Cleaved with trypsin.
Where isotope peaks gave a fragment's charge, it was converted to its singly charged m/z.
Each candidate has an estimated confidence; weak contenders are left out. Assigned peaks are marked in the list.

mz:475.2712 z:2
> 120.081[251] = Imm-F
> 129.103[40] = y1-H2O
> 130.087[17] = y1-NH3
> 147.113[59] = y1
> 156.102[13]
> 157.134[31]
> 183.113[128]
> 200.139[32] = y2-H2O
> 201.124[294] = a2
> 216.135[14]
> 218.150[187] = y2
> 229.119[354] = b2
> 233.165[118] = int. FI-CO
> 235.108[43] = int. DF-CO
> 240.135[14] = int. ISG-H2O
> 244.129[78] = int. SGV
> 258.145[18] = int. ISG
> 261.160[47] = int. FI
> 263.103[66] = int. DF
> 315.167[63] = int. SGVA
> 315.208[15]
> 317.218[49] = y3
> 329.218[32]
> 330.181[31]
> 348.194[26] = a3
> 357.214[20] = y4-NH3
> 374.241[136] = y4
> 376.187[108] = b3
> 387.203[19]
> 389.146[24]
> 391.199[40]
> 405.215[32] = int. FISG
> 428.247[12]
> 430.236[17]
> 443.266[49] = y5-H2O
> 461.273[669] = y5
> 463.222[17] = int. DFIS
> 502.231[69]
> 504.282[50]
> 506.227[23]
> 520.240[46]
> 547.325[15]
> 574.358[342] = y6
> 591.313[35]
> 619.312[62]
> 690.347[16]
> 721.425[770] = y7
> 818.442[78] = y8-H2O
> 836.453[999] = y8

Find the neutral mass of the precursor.
948.528 Da. Working: subtract the proton mass 1.00728 from the m/z, then multiply by 2.

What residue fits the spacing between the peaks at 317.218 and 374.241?
It works out to 57.023, which fits glycine (G) (residue mass 57.021).

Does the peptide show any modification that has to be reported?
None to report.

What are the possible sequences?
* IDFISGVAK: 0.99

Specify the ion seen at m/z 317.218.
Identity of m/z 317.218: y3 - the last 3 residues (VAK), charge 1+.

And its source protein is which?
SAP30-binding protein (LOC118265914, A0A2H1W3S1, Spodoptera frugiperda), residues 217 to 225 (other genes whose proteins hold it: 1).

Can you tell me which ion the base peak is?
m/z 836.453 represents y8, namely the last 8 residues (DFISGVAK), charge 1+.

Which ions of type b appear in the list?
b2 and b3.